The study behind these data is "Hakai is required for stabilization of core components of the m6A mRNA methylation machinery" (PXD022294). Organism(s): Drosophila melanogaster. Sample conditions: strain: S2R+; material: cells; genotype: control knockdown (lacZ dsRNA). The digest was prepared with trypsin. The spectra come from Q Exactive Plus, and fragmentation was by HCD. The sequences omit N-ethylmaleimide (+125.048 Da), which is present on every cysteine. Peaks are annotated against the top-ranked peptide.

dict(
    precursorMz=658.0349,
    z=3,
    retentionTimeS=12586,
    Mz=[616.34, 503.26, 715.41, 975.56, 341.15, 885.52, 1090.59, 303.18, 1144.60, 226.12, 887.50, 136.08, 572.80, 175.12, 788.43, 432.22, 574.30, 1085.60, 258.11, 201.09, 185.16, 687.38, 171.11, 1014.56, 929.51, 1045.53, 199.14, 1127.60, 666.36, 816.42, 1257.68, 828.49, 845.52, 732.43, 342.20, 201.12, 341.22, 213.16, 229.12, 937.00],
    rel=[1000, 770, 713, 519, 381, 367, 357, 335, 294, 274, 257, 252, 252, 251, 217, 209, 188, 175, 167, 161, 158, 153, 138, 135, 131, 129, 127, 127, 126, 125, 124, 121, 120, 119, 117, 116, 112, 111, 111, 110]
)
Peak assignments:
616.34 → y5+
503.26 → y4+
715.41 → y6+
885.52 → y8+
303.18 → y2+
1144.60 → b11+
887.50 → b8+
572.80 → b11++
175.12 → y1+
788.43 → b7+
432.22 → y3+
1085.60 → y10+
258.11 → internal EQ
201.09 → internal AE
185.16 → internal LV-CO
171.11 → internal VA
1014.56 → y9+
1257.68 → b12+
828.49 → y7+
341.22 → internal QLV
213.16 → internal LV
Shortlist:
1) VDFGKQLVAEGLVLAEQR, 99%
PTMs: none
Molecular formula: C88H146N24O27
Error: +2.0 ppm
Matched intensity: 63%
Bonds covered: 11 of 17
Species: Drosophila melanogaster
Measured neutral mass: 1971.083 Da
Probably co-isolated: YKDLLVLPTLELDNGLR, 3+, precursor 658.04. Ions: y5+ 574.30, y6+ 687.38, b6+ 732.43, y7+ 816.42, y8+ 929.51, y10+ 1127.60